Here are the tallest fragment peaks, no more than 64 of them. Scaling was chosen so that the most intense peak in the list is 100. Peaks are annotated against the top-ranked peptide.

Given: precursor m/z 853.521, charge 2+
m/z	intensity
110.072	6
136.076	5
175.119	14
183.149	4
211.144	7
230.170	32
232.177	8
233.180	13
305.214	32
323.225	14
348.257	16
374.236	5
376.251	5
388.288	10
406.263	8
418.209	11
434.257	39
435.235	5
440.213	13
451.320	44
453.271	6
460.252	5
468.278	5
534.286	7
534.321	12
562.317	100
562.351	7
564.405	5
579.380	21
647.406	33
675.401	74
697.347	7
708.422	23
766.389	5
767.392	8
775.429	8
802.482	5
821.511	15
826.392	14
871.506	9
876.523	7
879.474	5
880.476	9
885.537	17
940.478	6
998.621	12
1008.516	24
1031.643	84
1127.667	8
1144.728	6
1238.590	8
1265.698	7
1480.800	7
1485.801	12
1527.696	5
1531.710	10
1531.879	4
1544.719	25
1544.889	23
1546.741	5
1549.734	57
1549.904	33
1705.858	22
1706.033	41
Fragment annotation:
- 451.320: y1 +K[TMTpro]
- 579.380: y2 +Q
- 708.422: y3 +E
- 821.511: y4 +L
- 1031.643: y6 +PL
- 1144.728: y7 +I
- 434.257: b1 +[TMTpro]-E
- 562.317: b2 +Q
- 675.401: b3 +I
- 885.537: b5 +PL
- 998.621: b6 +L
- 1127.667: b7 +E
- 562.351: y2-NH3
- 406.263: a1
- 534.321: a2
- 647.406: a3
- 1706.033: parent
- 183.149: int(IP-CO)
- 211.144: int(IP)
- 453.271: int(PLLE)
- 305.214: cleaved tag
Sequence: [TMTpro]-EQIPLLEQK[TMTpro]
Confidence: high, 99%
Mods: a TMTpro tag on the N-terminus and a TMTpro tag on K9 | Elemental formula: C65[13C]14H134N14[15N]4O22 | Calculated mass: 1705.0271 Da | Intensity explained: 54% | Bonds covered: 7 of 8 | Organism: Homo sapiens | Order not fixed by the main ion series: P4-L5

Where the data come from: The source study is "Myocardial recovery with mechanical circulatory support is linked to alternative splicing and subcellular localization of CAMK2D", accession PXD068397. Derived from Homo sapiens. Enzyme used for proteolysis: trypsin. MS/MS acquired on Q Exactive HF-X. Processing: isotope clusters collapsed and converted to charge 1; other peaks left as measured.